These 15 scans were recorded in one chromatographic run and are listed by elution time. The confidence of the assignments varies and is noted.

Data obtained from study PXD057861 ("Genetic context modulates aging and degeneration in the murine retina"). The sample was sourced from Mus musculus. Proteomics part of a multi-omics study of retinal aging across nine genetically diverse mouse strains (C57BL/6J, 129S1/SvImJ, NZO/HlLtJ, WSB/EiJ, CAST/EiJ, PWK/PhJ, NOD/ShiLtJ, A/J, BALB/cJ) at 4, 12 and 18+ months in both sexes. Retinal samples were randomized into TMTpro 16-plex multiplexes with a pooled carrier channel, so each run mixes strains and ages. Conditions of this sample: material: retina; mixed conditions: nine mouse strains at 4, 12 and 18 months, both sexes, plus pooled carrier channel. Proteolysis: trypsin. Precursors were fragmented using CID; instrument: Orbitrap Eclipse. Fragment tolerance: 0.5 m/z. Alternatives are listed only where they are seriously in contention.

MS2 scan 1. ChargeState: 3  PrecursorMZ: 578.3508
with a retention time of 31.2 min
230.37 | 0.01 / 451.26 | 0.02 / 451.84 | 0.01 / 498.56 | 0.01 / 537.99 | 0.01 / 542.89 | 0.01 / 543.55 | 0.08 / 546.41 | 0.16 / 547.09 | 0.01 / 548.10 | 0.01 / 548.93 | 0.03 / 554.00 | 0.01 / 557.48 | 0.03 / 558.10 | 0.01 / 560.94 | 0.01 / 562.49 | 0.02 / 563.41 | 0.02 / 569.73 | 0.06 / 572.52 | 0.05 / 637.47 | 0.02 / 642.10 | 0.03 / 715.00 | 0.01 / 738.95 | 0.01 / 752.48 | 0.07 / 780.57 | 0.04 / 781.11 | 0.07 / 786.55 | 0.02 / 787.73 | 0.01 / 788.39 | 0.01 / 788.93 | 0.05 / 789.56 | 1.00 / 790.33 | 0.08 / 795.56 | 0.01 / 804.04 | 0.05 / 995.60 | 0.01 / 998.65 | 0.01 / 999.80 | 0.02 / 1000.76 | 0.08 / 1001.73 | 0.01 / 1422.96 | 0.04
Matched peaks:
| m/z | ion |
|---|---|
| 637.47 | y3 +GEK[TMTpro] |
| 795.56 | y5 +GT |
| 548.93 | b5^2 |
| 642.10 | b7^2 +GE |
| 572.52 | precursor-H2O^3 |
Interpretation: [TMTpro]-K[TMTpro]NSGTGEK[TMTpro]
Confidence in the match: about even

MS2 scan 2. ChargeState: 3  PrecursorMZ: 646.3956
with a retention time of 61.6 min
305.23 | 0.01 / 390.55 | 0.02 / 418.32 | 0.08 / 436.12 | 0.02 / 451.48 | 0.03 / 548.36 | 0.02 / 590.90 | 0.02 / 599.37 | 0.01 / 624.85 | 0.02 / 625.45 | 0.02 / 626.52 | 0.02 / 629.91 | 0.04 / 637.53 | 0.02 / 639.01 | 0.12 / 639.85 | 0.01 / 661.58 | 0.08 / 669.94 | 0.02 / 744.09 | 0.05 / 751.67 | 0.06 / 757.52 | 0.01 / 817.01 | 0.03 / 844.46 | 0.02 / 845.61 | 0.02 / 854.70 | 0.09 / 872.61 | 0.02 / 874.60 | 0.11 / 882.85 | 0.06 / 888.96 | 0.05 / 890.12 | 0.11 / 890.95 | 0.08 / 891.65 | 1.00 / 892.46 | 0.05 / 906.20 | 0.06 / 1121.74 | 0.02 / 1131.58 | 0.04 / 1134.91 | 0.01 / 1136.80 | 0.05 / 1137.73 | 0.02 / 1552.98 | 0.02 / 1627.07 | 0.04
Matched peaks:
| m/z | ion |
|---|---|
| 451.48 | y1 +K[TMTpro] |
| 661.58 | y3 +PL |
| 590.90 | y5^2 +SK[TMTpro] |
| 418.32 | y6^3 +A |
| 751.67 | y8^2 +YS |
| 599.37 | b2 +[TMTpro]-MY |
| 844.46 | b5 +SAS |
| 639.01 | b6^2 +K[TMTpro] |
| 744.09 | b8^2 +PL |
| 629.91 | b6-H2O^2 |
Interpretation: [TMTpro]-MYSASK[TMTpro]PLK[TMTpro]
Confidence in the match: highly likely
Calculated monoisotopic mass: 1936.1637 Da; Explained intensity: 19%

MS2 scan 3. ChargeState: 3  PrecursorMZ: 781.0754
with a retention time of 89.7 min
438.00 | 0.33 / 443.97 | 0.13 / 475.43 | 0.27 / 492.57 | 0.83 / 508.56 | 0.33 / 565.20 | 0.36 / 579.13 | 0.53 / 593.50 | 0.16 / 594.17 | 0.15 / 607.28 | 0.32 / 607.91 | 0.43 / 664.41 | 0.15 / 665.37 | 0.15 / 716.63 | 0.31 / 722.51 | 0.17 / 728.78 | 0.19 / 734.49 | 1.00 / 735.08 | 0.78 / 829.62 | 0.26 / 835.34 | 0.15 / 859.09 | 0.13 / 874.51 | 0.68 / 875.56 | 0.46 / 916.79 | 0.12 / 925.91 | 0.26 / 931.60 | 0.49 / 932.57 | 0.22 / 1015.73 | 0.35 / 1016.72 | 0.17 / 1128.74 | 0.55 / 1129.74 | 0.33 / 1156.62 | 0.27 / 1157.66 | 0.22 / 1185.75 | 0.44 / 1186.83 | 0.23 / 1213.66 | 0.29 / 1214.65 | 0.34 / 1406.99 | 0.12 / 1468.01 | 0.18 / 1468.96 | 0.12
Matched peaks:
| m/z | ion |
|---|---|
| 664.41 | y6 |
| 874.51 | y8 +PP[Oxidation] |
| 438.00 | y8^2 |
| 931.60 | y9 +G |
| 1156.62 | y11 +PQ |
| 579.13 | y11^2 |
| 1213.66 | y12 +G |
| 728.78 | y14^2 +EI |
| 475.43 | b2 +[TMTpro]-GL |
| 716.63 | b5 +P[Oxidation]GA |
| 829.62 | b6 +L |
| 443.97 | b7^2 +G |
| 1015.73 | b8 +E |
| 508.56 | b8^2 |
| 1128.74 | b9 +I |
| 1185.75 | b10 +G |
| 593.50 | b10^2 |
| 1468.01 | b13 +PQG |
| 734.49 | b13^2 |
| 925.91 | b17^2 |
| 859.09 | b16-H2O^2 |
| 916.79 | b17-H2O^2 |
| 607.28 | y5 or y12^2 |
| 875.56 | y8 iso1 |
| 932.57 | y9 iso1 |
| 1016.72 | b8 iso1 |
| 1129.74 | b9 iso1 |
| 1157.66 | y11 iso1 |
| 1186.83 | b10 iso1 |
| 1468.96 | b13 iso1 |
Interpretation: [TMTpro]-GLP[Oxidation]GALGEIGPQGPP[Oxidation]GDP[Oxidation]GFR
Confidence in the match: more likely than not

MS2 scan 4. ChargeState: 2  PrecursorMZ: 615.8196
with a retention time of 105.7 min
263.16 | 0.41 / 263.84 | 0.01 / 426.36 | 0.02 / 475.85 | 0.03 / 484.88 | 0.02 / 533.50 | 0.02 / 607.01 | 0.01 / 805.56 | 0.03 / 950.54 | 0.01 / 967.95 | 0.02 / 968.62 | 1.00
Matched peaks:
| m/z | ion |
|---|---|
| 263.16 | y2 +PF |
| 426.36 | y3 +Y |
| 805.56 | b5 |
| 968.62 | b6 +Y |
| 950.54 | b6-H2O |
Interpretation: [TMTpro]-LGDNTYPF
Confidence in the match: more likely than not

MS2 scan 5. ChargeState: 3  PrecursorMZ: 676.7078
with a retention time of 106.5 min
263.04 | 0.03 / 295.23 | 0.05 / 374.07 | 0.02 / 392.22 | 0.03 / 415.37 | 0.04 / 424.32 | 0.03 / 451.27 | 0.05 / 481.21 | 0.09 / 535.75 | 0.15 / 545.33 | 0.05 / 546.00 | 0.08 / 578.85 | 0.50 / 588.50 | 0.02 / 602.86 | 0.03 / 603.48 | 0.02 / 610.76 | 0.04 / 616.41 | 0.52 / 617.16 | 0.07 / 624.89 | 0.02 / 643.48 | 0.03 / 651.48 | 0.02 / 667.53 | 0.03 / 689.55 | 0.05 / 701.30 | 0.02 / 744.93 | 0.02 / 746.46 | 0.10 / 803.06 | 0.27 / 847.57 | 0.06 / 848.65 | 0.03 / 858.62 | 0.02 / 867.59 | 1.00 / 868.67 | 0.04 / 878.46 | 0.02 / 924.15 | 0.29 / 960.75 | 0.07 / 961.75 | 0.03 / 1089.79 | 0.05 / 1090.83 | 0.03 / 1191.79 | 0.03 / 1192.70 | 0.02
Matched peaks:
| m/z | ion |
|---|---|
| 295.23 | y2 +LY |
| 424.32 | y3 +E |
| 651.48 | y5 +NI |
| 588.50 | b3 +[TMTpro]-GII |
| 624.89 | b9^2 |
| 689.55 | b10^2 +E |
| 746.46 | b11^2 +N |
| 803.06 | b12^2 +I |
| 867.59 | b13^2 +E |
| 924.15 | b14^2 +L |
| 858.62 | b13-H2O^2 |
Interpretation: [TMTpro]-GIIQHAPNLENIELY
Confidence in the match: almost certain
Calculated monoisotopic mass: 2027.1012 Da; Explained intensity: 46%

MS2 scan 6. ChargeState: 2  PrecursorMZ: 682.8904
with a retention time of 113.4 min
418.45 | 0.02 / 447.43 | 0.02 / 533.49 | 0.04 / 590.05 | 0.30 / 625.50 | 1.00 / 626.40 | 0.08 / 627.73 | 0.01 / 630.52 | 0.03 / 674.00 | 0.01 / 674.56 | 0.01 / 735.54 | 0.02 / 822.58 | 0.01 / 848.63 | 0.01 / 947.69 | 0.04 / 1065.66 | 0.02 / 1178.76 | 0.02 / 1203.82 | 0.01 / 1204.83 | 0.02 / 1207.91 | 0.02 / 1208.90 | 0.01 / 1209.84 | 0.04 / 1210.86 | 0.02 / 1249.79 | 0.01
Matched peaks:
| m/z | ion |
|---|---|
| 947.69 | y10 |
| 822.58 | b5 |
| 1065.66 | b8 +AGD |
| 1178.76 | b9 +L |
| 590.05 | b9^2 |
| 1249.79 | b10 +A |
Interpretation: [TMTpro]-LAYVAAGDLAP
Confidence in the match: highly likely
Calculated monoisotopic mass: 1363.7672 Da; Explained intensity: 23%

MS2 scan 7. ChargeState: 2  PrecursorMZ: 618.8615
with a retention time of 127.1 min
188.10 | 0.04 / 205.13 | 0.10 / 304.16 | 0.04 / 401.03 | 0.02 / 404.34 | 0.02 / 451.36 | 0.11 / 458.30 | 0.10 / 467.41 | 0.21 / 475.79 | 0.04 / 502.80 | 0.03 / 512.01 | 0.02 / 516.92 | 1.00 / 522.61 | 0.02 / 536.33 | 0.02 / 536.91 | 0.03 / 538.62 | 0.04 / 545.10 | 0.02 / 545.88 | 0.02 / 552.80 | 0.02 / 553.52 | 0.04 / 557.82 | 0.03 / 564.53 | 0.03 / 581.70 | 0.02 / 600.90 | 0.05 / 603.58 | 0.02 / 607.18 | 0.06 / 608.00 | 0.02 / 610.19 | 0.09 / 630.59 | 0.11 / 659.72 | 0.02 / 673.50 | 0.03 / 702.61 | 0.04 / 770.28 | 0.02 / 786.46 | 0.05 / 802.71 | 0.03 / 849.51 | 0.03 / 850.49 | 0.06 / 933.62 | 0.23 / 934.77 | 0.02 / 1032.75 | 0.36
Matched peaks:
| m/z | ion |
|---|---|
| 205.13 | y1 +W |
| 304.16 | y2 +V |
| 607.18 | y5 +STD |
| 404.34 | b1 +[TMTpro]-V |
| 630.59 | b3 +LI |
| 933.62 | b6 +STD |
| 1032.75 | b7 +V |
| 188.10 | y1-NH3 |
| 610.19 | precursor-H2O^2 |
| 608.00 | y5 iso1 |
| 934.77 | b6 iso1 |
Interpretation: [TMTpro]-VLISTDVW
Confidence in the match: almost certain
Calculated monoisotopic mass: 1235.7086 Da; Explained intensity: 33%

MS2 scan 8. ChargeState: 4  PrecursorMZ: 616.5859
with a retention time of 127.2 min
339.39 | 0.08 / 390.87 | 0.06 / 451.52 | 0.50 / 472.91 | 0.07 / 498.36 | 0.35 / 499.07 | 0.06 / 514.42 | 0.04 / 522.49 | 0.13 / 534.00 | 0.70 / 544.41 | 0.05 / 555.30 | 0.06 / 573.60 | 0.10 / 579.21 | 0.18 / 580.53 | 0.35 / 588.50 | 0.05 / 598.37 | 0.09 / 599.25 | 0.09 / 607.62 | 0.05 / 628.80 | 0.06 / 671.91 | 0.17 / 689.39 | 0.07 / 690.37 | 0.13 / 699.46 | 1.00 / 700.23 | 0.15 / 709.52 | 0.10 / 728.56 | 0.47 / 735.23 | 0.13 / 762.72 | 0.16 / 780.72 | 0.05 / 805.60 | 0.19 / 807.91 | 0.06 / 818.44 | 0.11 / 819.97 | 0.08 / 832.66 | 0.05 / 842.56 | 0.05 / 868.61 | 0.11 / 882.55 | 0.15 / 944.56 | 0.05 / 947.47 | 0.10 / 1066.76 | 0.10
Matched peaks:
| m/z | ion |
|---|---|
| 451.52 | y1 +K[TMTpro] |
| 580.53 | y2 +E |
| 709.52 | y3 +E |
| 780.72 | y4 +A |
| 390.87 | y4^2 |
| 544.41 | y6^2 +FC[Carbamidomethyl] |
| 699.46 | y9^2 +PVN |
| 735.23 | y10^2 +A |
| 819.97 | y12^2 +GL |
| 868.61 | y13^2 +P |
| 728.56 | b3 +[TMTpro]-FYL |
| 882.55 | b5 +PG |
| 498.36 | b6^2 +L |
| 1066.76 | b7 +A |
| 534.00 | b7^2 |
| 762.72 | b11^2 |
| 842.56 | b12^2 +C[Carbamidomethyl] |
| 573.60 | b8-H2O^2 |
Interpretation: [TMTpro]-FYLPGLAPVNFC[Carbamidomethyl]AEEK[TMTpro]
Confidence in the match: almost certain
Calculated monoisotopic mass: 2462.3165 Da; Explained intensity: 69%

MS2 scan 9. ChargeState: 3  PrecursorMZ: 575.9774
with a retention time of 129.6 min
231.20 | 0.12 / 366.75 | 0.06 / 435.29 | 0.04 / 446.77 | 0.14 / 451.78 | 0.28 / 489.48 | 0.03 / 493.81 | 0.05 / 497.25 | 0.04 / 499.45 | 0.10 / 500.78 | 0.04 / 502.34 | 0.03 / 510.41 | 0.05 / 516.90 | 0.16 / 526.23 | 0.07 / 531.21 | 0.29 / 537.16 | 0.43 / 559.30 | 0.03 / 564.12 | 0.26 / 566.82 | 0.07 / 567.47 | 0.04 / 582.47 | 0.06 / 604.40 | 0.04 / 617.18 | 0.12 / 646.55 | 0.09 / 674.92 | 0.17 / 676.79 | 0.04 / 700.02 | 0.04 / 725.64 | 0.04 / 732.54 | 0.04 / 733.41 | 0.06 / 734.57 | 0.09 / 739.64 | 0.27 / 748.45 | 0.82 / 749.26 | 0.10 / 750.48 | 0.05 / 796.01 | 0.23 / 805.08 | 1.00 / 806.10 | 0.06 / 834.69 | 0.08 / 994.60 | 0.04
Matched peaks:
| m/z | ion |
|---|---|
| 231.20 | y2 +LV |
| 435.29 | y4 +GF |
| 733.41 | y7 +GLQ |
| 834.69 | y8 +T |
| 994.60 | y9 +C[Carbamidomethyl] |
| 489.48 | b2 +[TMTpro]-LA |
| 604.40 | b3 +D |
| 732.54 | b4 +Q |
| 446.77 | b5^2 +C[Carbamidomethyl] |
| 497.25 | b6^2 +T |
| 582.47 | b8^2 +GL |
| 646.55 | b9^2 +Q |
| 674.92 | b10^2 +G |
| 748.45 | b11^2 +F |
| 805.08 | b12^2 +L |
| 516.90 | b7-H2O^2 |
| 739.64 | b11-H2O^2 |
| 796.01 | b12-H2O^2 |
Interpretation: [TMTpro]-LADQC[Carbamidomethyl]TGLQGFLV
Confidence in the match: highly likely
Calculated monoisotopic mass: 1724.9092 Da; Explained intensity: 59%

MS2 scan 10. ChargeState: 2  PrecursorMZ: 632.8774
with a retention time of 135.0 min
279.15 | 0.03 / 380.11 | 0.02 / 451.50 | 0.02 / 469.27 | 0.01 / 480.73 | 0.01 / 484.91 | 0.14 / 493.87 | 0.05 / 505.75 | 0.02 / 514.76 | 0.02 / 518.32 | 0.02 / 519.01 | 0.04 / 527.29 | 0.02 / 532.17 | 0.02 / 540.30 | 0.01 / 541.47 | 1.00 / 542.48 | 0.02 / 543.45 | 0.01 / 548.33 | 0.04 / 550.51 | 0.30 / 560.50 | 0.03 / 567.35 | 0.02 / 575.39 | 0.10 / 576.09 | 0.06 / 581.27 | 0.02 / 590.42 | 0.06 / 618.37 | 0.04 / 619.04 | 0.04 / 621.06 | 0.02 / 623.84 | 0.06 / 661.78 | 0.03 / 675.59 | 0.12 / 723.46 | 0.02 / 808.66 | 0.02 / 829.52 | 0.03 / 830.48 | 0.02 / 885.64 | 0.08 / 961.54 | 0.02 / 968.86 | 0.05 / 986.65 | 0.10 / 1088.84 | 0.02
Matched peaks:
| m/z | ion |
|---|---|
| 279.15 | y2 +LF |
| 380.11 | y3 +T |
| 590.42 | y5 +PI |
| 675.59 | b4 |
| 885.64 | b6 +PI |
| 986.65 | b7 +T |
| 518.32 | a3 |
| 623.84 | precursor-H2O^2 |
Interpretation: [TMTpro]-ALGEPITLF
Confidence in the match: about even

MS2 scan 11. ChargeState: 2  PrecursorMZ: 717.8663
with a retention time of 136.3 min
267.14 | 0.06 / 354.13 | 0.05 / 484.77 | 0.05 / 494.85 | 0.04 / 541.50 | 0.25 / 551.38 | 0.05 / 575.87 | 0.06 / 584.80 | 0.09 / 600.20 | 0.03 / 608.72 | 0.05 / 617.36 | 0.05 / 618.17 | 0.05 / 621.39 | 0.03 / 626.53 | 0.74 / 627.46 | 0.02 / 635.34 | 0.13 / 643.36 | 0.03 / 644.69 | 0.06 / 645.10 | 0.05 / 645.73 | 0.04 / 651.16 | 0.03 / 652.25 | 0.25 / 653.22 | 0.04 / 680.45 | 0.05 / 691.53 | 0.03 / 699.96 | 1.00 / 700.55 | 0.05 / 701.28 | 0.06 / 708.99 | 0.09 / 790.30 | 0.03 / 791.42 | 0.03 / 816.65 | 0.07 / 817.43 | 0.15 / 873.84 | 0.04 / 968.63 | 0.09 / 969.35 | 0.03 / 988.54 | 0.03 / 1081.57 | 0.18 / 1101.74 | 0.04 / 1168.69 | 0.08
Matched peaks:
| m/z | ion |
|---|---|
| 267.14 | y2 +TF |
| 354.13 | y3 +S |
| 968.63 | b6 |
| 1081.57 | b7 +L |
| 1168.69 | b8 +S |
| 635.34 | y5-H2O |
| 708.99 | precursor-H2O^2 |
Interpretation: [TMTpro]-TAMSSWLSTF
Confidence in the match: highly likely
Calculated monoisotopic mass: 1433.7185 Da; Explained intensity: 16%

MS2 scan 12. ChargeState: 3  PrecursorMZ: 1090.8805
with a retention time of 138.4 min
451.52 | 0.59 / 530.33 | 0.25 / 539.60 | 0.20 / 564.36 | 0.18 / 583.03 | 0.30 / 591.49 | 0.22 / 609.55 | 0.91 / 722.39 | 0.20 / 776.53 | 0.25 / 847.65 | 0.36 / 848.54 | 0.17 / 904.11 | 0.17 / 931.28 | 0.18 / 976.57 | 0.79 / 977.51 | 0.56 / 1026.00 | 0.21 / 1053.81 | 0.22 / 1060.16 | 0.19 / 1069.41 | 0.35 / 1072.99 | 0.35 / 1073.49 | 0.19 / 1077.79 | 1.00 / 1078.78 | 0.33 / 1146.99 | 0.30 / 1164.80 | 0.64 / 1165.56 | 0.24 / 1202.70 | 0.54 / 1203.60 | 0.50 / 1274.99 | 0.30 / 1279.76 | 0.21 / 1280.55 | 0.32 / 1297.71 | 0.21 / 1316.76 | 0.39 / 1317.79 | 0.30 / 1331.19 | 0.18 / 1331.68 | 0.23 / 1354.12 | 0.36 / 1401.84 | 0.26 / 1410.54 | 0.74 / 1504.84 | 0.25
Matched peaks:
| m/z | ion |
|---|---|
| 451.52 | y1 +K[TMTpro] |
| 609.55 | y3 +GT |
| 722.39 | y4 +L |
| 1077.79 | y7 +PEE |
| 539.60 | y7^2 |
| 1164.80 | y8 +S |
| 583.03 | y8^2 |
| 1279.76 | y9 +D |
| 776.53 | b4 |
| 847.65 | b5 +A |
| 976.57 | b6 +E |
| 1202.70 | b8 +LL |
| 1316.76 | b9 +N |
| 1504.84 | b11 +GM |
| 1053.81 | b16^2 |
| 1274.99 | b20^2 |
| 1331.19 | b21^2 +L |
| 1410.54 | b23^2 +GT |
| 591.49 | y3-H2O |
| 530.33 | b2-H2O |
| 848.54 | b5 iso1 |
| 977.51 | b6 iso1 |
| 1078.78 | y7 iso1 |
| 1203.60 | b8 iso1 |
| 1317.79 | b9 iso1 |
Interpretation: [TMTpro]-NEDLAELLNGMDEELDSPEELGTK[TMTpro] as its M+1 isotope
Confidence in the match: highly likely
Alternative assignments: [TMTpro]-NEDLAELLN[Deamidated]GMDEELDSPEELGTK[TMTpro] (less likely)
Calculated monoisotopic mass: 3268.6154 Da; Explained intensity: 74%

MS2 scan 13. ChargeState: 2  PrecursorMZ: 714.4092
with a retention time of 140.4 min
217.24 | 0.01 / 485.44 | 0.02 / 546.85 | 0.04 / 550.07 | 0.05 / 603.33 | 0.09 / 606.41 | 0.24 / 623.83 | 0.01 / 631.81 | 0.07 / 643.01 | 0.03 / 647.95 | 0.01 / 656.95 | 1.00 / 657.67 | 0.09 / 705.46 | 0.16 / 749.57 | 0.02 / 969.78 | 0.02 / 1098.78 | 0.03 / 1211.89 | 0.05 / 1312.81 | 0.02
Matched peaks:
| m/z | ion |
|---|---|
| 217.24 | y2 +TP |
| 749.57 | b4 |
| 969.78 | b6 +GY |
| 1098.78 | b7 +E |
| 1211.89 | b8 +L |
| 1312.81 | b9 +T |
| 705.46 | precursor-H2O^2 |
Interpretation: [TMTpro]-LFLAGYELTP
Confidence in the match: highly likely
Calculated monoisotopic mass: 1426.8033 Da; Explained intensity: 16%

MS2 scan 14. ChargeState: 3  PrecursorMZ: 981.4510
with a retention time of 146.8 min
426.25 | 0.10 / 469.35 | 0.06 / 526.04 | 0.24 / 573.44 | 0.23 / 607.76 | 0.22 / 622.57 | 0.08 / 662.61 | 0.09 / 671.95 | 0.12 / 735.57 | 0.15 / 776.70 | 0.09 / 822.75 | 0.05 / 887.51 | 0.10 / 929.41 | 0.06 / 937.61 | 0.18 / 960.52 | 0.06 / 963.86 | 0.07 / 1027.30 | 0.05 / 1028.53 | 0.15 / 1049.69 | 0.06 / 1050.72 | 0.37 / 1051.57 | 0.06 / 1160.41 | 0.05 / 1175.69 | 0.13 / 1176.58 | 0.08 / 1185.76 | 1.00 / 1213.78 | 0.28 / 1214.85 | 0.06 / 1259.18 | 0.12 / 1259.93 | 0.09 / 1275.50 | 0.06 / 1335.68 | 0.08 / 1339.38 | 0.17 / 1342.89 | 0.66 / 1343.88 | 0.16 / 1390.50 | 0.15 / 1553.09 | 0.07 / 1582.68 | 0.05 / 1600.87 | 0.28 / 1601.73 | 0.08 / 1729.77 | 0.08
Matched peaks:
| m/z | ion |
|---|---|
| 426.25 | y3 +C[Carbamidomethyl]SC[Carbamidomethyl] |
| 573.44 | y4 +F |
| 887.51 | y7 +SQV |
| 1160.41 | y10 +GSE |
| 1275.50 | y11 +D |
| 1390.50 | y12 +D |
| 1600.87 | y14 +PI |
| 1729.77 | y15 +E |
| 622.57 | b3 +[TMTpro]-FVA |
| 735.57 | b4 +I |
| 822.75 | b5 +S |
| 937.61 | b6 +D |
| 469.35 | b6^2 |
| 1050.72 | b7 +L |
| 526.04 | b7^2 |
| 1213.78 | b8 +Y |
| 607.76 | b8^2 |
| 1342.89 | b9 +E |
| 671.95 | b9^2 |
| 1553.09 | b11 +PI |
| 1028.53 | b16^2 |
| 1185.76 | b19^2 +SQV |
| 1259.18 | b20^2 +F |
| 1339.38 | b21^2 +C[Carbamidomethyl] |
| 1582.68 | y14-H2O |
| 1051.57 | b7 iso1 |
| 1214.85 | b8 iso1 |
| 1343.88 | b9 iso1 |
| 1601.73 | y14 iso1 |
Interpretation: [TMTpro]-FVAISDLYEPIDDGSESQVFC[Carbamidomethyl]SC[Carbamidomethyl]
Confidence in the match: almost certain
Calculated monoisotopic mass: 2941.3322 Da; Explained intensity: 86%

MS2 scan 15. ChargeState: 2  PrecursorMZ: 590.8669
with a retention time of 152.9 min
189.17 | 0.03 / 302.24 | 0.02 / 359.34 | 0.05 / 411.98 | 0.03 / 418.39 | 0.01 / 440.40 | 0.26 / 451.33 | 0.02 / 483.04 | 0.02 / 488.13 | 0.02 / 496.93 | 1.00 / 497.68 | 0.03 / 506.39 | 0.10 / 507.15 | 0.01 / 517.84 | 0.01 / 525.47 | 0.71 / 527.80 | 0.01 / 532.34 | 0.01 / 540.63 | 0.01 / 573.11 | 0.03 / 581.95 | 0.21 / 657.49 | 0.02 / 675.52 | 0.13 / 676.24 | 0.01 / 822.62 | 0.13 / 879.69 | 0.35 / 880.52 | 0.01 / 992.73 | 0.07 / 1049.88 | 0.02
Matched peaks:
| m/z | ion |
|---|---|
| 189.17 | y2 +GL |
| 302.24 | y3 +L |
| 359.34 | y4 +G |
| 506.39 | y5 +F |
| 418.39 | b1 +[TMTpro]-L |
| 675.52 | b4 +GSI |
| 822.62 | b5 +F |
| 879.69 | b6 +G |
| 992.73 | b7 +L |
| 1049.88 | b8 +G |
| 657.49 | b4-H2O |
| 581.95 | precursor-H2O^2 |
| 880.52 | b6 iso1 |
Interpretation: [TMTpro]-LGSIFGLGL
Confidence in the match: almost certain
Calculated monoisotopic mass: 1179.7188 Da; Explained intensity: 35%